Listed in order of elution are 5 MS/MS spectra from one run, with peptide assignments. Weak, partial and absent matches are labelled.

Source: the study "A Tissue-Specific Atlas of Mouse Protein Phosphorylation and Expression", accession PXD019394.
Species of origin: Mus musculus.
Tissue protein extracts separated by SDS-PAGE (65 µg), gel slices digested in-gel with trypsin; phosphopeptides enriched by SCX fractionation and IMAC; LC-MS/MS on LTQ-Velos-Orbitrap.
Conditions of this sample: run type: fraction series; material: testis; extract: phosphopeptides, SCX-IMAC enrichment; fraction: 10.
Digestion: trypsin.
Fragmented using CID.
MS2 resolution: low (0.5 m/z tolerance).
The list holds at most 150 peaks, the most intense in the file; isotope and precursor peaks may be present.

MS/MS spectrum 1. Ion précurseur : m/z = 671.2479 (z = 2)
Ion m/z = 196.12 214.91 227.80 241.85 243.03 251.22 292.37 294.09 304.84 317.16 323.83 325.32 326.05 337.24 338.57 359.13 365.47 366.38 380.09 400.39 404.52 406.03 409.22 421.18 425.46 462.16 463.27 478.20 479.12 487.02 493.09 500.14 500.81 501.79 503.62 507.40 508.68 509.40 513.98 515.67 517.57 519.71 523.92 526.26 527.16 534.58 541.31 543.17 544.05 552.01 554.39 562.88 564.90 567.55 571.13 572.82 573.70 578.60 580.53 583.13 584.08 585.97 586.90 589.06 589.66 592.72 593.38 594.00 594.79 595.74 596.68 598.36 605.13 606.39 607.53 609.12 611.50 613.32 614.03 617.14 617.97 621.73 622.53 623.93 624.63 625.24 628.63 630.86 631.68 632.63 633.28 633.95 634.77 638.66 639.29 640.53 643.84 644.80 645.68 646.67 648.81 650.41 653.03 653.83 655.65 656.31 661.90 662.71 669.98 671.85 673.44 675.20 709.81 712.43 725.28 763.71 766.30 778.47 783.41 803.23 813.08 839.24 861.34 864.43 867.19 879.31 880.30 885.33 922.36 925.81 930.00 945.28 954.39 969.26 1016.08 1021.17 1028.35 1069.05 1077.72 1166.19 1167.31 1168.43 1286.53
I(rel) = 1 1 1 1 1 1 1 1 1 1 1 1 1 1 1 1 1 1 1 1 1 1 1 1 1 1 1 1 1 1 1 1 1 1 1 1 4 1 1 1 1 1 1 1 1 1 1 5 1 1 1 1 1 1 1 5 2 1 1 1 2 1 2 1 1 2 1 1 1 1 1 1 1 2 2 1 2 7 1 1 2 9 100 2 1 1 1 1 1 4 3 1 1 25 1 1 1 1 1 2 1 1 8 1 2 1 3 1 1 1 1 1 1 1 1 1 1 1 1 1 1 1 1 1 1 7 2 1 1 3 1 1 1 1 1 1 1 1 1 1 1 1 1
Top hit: SAS[+79.9663]HPGSC[+57.0215]SSER
P(correct): 0.75
Lower-ranked matches: S[+79.9663]ASHPGSC[+57.0215]SSER (0.15)
The doubt is over which residue is modified.
Interpreted peaks for the leading candidate:
parent-H3PO4²⁺ 622.53
y5 638.66
y8 879.31
y9²⁺ 508.68
y8+i 880.30

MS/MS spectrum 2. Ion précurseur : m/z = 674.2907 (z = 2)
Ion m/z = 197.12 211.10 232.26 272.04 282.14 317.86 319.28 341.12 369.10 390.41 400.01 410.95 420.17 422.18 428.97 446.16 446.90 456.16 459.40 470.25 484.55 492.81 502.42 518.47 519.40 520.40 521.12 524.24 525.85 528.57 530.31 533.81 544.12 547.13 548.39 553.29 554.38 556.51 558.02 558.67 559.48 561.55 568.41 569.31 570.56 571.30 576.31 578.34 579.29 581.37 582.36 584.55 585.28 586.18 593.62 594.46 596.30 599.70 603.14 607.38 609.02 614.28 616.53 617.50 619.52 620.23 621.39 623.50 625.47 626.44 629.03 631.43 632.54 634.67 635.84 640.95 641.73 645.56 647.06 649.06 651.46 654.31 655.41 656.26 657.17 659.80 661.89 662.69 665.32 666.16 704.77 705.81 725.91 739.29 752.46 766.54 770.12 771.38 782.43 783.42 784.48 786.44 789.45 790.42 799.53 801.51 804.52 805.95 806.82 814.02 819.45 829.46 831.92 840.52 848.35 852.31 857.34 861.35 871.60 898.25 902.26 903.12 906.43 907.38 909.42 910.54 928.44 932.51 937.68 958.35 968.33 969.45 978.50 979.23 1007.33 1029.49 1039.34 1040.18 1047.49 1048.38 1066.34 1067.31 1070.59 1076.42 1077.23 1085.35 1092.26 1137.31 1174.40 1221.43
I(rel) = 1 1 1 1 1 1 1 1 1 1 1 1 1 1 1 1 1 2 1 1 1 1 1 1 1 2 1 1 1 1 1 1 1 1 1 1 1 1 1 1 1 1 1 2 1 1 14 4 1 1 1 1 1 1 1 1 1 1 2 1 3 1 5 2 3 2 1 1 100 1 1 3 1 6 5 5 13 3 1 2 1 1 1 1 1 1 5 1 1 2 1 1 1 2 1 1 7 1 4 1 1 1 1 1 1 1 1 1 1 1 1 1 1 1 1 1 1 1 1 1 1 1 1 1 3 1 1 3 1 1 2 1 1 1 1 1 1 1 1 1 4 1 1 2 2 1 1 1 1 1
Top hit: RDS[+79.9663]GLGYEASGR
P(correct): 0.90
Elemental formula: C51H83N18O23P
Calculated mass: 1346.5616 Da
Mass error: +3.9 ppm
Cleavages seen: 2 of 11
Interpreted peaks:
parent-H3PO4²⁺ 625.47
b5 609.02
y9 909.42
b6-NH3 649.06
y9+i 910.54

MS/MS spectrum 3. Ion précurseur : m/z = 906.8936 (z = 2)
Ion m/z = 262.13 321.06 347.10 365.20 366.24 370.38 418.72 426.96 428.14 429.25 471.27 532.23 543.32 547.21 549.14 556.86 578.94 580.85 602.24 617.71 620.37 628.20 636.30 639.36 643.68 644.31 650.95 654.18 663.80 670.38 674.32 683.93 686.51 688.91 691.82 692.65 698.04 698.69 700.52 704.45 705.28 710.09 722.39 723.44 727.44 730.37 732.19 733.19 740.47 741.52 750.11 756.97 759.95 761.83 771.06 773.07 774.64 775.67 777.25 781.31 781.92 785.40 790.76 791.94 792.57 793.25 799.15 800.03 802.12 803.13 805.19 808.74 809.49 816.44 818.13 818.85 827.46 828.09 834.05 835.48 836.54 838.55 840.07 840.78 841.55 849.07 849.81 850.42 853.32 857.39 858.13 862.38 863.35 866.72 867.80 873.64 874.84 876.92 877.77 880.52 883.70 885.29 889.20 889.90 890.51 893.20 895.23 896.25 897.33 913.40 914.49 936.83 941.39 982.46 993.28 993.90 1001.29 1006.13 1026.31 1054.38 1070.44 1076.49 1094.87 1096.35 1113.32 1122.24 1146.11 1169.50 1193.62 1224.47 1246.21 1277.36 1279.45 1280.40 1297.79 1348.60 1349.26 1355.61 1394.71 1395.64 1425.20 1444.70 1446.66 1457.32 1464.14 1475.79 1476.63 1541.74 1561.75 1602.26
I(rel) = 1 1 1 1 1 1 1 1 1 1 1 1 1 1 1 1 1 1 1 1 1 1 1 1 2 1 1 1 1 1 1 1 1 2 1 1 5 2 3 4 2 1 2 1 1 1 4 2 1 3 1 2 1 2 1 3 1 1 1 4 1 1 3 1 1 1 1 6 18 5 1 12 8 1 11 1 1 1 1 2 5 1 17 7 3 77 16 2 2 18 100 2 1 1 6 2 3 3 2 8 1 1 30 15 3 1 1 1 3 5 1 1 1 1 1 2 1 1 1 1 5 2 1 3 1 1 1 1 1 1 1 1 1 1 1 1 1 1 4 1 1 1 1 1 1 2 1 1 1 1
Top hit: NHS[+79.9663]GSRTPPVALS[+79.9663]SSR
P(correct): 0.20
Lower-ranked matches: NHS[+79.9663]GSRTPPVALSSS[+79.9663]R (0.15); NHS[+79.9663]GSRTPPVALSS[+79.9663]SR (0.15); NHSGSRT[+79.9663]PPVALS[+79.9663]SSR (0.10)
The doubt is over which residue is modified.
Interpreted peaks for the leading candidate:
parent-H3PO4²⁺ 858.13
b7-H2O 802.12
y15²⁺ 849.81
b7-H2O+i 803.13
y13²⁺ 698.04
y13 1394.71
b10-NH3 1096.35
y6 700.52
y13+i 1395.64

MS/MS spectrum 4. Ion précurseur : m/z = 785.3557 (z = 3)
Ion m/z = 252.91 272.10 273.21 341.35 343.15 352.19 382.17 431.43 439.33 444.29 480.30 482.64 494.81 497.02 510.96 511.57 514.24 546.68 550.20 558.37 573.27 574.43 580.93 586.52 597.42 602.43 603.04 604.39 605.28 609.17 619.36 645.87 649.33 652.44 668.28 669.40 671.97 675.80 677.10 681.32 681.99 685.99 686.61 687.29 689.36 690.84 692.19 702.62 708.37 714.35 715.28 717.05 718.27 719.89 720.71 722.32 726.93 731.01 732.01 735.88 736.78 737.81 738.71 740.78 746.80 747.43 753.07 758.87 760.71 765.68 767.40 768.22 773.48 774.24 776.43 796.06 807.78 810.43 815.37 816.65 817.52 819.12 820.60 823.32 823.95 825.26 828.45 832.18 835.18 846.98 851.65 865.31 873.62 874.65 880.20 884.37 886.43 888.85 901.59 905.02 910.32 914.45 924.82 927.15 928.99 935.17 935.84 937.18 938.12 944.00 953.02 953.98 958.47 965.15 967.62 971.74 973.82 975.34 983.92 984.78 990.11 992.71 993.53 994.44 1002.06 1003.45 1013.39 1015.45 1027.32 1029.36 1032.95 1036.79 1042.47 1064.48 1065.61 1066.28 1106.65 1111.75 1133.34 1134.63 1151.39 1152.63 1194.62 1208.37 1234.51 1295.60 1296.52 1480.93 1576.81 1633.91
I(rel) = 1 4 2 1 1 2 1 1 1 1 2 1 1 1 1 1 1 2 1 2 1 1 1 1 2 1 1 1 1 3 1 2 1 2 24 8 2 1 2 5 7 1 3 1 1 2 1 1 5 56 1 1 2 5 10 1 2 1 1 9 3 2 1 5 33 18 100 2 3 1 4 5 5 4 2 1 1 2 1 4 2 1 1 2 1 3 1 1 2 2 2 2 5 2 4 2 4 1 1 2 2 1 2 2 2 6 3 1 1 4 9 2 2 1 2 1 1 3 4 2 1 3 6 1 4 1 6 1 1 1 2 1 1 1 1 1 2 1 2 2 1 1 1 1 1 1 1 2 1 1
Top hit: VDHGAEIITQSPSRSS[+79.9663]VAS[+79.9663]PR
P(correct): 0.45
Lower-ranked matches: VDHGAEIITQSPSRS[+79.9663]SVAS[+79.9663]PR (0.20); VDHGAEIITQSPS[+79.9663]RSSVAS[+79.9663]PR (0.15); VDHGAEIITQS[+79.9663]PSRSSVAS[+79.9663]PR (0.10)
The doubt is over which residue is modified.
Interpreted peaks for the leading candidate:
parent-H3PO4³⁺ 753.07
y19³⁺ 714.35
b14²⁺ 746.80
b13²⁺ 668.28
y18-H3PO4²⁺ 953.02
y14-H3PO4²⁺ 768.22
y18²⁺ 1002.06
y2 272.10
y11²⁺ 645.87
b18²⁺ 958.47
b5 480.30
y6 776.43

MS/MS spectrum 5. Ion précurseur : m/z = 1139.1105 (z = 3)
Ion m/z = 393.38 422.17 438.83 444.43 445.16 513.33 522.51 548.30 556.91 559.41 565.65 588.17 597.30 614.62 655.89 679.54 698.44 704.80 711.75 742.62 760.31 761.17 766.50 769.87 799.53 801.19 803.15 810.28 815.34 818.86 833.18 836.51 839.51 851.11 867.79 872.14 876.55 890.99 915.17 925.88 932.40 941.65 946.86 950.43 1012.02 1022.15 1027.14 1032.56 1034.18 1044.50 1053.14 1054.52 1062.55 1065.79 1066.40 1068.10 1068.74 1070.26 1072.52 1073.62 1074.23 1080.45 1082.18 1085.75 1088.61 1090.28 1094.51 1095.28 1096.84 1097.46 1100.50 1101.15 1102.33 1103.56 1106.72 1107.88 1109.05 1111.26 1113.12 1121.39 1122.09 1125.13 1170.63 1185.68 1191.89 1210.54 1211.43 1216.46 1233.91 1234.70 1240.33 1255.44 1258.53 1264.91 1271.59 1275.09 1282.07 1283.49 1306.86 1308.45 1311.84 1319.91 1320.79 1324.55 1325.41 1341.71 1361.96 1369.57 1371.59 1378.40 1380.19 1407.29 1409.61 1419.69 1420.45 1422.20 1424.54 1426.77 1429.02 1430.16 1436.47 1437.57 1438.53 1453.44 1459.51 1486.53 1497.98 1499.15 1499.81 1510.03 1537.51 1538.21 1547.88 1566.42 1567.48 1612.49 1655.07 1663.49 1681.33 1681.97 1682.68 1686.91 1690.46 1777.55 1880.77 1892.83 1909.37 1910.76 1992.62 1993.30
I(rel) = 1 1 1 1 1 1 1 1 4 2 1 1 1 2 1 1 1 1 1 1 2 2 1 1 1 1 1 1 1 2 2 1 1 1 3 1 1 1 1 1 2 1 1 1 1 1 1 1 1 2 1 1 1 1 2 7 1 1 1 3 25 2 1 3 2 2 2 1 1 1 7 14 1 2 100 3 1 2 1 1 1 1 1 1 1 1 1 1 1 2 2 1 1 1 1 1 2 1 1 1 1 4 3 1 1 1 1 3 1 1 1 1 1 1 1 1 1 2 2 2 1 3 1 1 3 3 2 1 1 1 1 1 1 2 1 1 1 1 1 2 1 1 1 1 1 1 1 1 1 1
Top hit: SNTTC[+57.0215]DGDKESEIEDVET[+79.9663]DSGNS[+79.9663]PEDLRR
P(correct): 0.65
Lower-ranked matches: SNTTC[+57.0215]DGDKESEIEDVETDS[+79.9663]GNS[+79.9663]PEDLRR (0.15); SNTTC[+57.0215]DGDKESEIEDVET[+79.9663]DS[+79.9663]GNSPEDLRR (0.15)
The doubt is over which residue is modified.
Interpreted peaks for the leading candidate:
parent-H3PO4³⁺ 1106.72
y10-H3PO4²⁺ 556.91
y23-H3PO4²⁺ 1319.91
b26²⁺ 1486.53
y14²⁺ 867.79
b8-H2O 833.18
b25²⁺ 1429.02
b14 1566.42
y14-H3PO4²⁺ 818.86
y8 1066.40
y24²⁺ 1426.77
b14+i 1567.48